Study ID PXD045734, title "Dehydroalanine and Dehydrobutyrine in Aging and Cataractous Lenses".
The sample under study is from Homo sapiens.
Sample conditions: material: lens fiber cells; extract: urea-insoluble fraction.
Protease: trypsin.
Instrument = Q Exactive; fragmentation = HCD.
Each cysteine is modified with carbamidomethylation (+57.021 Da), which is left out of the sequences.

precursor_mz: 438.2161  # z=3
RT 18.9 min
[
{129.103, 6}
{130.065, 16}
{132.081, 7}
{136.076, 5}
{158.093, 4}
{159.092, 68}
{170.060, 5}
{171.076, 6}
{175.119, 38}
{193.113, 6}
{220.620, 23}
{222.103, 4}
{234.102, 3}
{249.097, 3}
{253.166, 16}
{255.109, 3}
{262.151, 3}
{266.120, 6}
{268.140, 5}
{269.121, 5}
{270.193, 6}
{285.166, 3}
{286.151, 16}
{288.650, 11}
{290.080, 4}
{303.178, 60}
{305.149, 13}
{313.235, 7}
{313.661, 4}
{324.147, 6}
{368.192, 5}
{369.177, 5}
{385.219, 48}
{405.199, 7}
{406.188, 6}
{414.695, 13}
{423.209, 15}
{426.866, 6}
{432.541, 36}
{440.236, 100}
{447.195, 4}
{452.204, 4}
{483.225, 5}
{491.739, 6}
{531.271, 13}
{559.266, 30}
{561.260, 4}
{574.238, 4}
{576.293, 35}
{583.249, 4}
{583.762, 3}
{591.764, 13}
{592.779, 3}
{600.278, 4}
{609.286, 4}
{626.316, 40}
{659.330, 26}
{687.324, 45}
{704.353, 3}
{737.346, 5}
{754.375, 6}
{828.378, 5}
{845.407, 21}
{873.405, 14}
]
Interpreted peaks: nothing assigned
Candidates, best first: unassigned